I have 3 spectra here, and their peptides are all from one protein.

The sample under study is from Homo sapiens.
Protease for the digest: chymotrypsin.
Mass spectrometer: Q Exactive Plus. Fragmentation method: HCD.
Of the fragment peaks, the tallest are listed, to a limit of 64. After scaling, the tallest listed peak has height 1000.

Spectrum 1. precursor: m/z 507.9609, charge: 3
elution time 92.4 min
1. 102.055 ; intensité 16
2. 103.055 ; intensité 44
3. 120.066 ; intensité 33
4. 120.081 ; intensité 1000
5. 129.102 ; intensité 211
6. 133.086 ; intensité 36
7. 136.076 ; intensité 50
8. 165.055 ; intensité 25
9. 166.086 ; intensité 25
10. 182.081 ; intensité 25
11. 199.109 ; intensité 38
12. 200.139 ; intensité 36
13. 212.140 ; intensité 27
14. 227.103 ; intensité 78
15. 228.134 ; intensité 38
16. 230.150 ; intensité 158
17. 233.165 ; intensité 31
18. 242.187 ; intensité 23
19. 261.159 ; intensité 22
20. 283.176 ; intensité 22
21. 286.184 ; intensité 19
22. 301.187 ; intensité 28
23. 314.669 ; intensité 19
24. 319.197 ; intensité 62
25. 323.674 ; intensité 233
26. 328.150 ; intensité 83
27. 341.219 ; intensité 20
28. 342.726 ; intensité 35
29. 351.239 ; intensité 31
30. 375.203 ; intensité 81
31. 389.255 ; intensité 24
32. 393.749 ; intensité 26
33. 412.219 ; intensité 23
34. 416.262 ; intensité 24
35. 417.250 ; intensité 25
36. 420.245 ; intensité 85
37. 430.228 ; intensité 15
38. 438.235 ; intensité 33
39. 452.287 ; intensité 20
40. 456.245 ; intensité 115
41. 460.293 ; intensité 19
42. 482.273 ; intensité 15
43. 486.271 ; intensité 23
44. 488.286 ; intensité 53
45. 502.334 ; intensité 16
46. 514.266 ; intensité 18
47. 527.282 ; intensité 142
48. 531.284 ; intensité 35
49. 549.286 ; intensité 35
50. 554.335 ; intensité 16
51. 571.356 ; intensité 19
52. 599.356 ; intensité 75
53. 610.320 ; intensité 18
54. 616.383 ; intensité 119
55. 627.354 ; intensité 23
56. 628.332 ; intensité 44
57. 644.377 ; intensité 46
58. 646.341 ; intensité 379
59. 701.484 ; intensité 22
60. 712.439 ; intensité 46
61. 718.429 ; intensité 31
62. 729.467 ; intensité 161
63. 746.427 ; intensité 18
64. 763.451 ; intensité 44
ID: IKFINLFPETKAT, confident, 99%
Peaks accounted for: 120.081 imm F, 646.341 y6, 323.674 y6 2+, 729.467 b6, 230.150 TK internal, 527.282 PETKA internal, 616.383 b5, 456.245 PETK internal, 420.245 y4, 328.150 PET internal, 375.203 FIN internal, 227.103 PE internal, 599.356 b5-NH3, 319.197 y3, 488.286 FINL internal, 712.439 b6-NH3, 628.332 y6-H2O, 228.134 IN internal, 199.109 PE-CO internal, 200.139 KA internal, 549.286 y5, 120.066 y1, 233.165 FI-CO internal, 301.187 y3-H2O, 212.140 TK-H2O internal, 389.255 b3, 242.187 b2, 261.159 FI internal, 341.219 INL internal, 314.669 y6-H2O 2+, 502.334 b4, 102.055 y1-H2O, 430.228 ETKA internal

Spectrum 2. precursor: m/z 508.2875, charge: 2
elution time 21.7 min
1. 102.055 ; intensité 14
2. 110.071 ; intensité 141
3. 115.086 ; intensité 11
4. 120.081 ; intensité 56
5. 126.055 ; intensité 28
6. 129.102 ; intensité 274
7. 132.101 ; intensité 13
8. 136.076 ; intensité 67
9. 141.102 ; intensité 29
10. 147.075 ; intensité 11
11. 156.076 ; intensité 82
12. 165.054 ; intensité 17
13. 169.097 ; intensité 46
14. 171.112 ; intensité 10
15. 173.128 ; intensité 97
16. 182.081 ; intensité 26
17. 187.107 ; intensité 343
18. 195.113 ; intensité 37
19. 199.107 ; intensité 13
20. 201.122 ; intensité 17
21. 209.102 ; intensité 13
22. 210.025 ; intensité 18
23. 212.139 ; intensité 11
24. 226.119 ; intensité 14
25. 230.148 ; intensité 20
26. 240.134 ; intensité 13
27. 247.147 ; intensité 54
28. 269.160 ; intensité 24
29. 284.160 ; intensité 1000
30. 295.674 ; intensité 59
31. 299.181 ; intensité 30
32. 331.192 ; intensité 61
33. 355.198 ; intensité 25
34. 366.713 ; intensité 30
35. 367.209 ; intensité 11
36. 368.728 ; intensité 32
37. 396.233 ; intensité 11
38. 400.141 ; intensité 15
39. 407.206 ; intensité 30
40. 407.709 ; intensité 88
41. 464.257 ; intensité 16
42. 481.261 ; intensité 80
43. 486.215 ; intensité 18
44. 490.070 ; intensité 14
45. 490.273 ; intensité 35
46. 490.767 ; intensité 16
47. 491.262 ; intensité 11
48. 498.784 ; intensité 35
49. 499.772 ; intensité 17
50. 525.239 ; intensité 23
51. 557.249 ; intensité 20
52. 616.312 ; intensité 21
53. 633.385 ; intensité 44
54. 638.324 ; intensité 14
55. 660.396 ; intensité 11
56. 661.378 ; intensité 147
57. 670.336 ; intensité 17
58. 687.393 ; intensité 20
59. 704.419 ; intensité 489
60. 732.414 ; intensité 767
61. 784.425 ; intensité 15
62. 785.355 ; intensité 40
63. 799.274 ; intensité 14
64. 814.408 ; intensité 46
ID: RAAPPPAAPPA, confident, 99%
Peaks accounted for: 284.160 y3, 732.414 b8, 704.419 a8, 187.107 y2, 661.378 b7, 331.192 b7 2+, 295.674 b6 2+, 247.147 b5 2+, 169.097 y2-H2O, 633.385 a7, 195.113 PP internal, 366.713 b8 2+, 299.181 b3, 355.198 y4, 499.772 prec-NH3 2+, 240.134 AAP internal, 396.233 b4

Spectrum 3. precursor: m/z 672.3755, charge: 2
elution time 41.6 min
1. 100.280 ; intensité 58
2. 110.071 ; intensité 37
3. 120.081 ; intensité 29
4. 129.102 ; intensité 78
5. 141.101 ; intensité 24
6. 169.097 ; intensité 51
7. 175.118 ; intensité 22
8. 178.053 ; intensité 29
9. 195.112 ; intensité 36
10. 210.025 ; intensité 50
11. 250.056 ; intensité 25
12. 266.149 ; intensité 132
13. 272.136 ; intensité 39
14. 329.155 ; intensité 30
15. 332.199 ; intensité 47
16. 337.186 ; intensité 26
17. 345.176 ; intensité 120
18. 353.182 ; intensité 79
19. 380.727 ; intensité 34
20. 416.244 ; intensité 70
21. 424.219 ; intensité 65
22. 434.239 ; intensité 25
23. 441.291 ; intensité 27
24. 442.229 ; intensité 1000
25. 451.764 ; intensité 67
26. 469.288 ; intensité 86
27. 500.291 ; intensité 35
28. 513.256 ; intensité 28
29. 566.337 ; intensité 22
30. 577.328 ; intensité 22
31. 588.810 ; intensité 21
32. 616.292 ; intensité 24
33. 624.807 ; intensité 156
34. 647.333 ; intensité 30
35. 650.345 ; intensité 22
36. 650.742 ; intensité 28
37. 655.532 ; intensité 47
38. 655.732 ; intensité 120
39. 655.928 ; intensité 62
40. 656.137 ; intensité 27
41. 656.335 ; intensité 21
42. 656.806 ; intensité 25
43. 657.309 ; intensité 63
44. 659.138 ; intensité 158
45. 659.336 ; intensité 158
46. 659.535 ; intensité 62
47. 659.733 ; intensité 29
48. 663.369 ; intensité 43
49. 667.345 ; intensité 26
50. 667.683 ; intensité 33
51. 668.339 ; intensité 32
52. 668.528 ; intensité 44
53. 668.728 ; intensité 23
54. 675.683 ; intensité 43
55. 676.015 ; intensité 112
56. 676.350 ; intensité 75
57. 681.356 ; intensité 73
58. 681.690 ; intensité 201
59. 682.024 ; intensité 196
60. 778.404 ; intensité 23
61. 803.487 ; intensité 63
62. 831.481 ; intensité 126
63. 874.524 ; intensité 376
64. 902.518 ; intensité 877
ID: GLRAAPPPAAPPASA, confident, 99%
Peaks accounted for: 442.229 y5, 902.518 b10, 874.524 a10, 266.149 APP internal, 831.481 b9, 345.176 y4, 469.288 b5, 353.182 PPAS internal, 681.356 y8, 416.244 b9 2+, 451.764 b10 2+, 424.219 y5-H2O, 803.487 a9, 169.097 AP internal, 332.199 b7 2+, 663.369 prec-H2O 2+, 195.112 PP internal, 500.291 b11 2+, 380.727 b8 2+, 441.291 a5, 337.186 AAPP internal, 434.239 PPPAA internal, 141.101 AP-CO internal, 778.404 y9, 566.337 b6

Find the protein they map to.
AP-2 complex subunit alpha-1 (AP2A1, O95782).

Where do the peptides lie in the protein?
IKFINLFPETKAT (546-558), GLRAAPPPAAPPASA (662-676), RAAPPPAAPPA (664-674).

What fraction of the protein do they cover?
3% of the protein: 28 of 977 residues.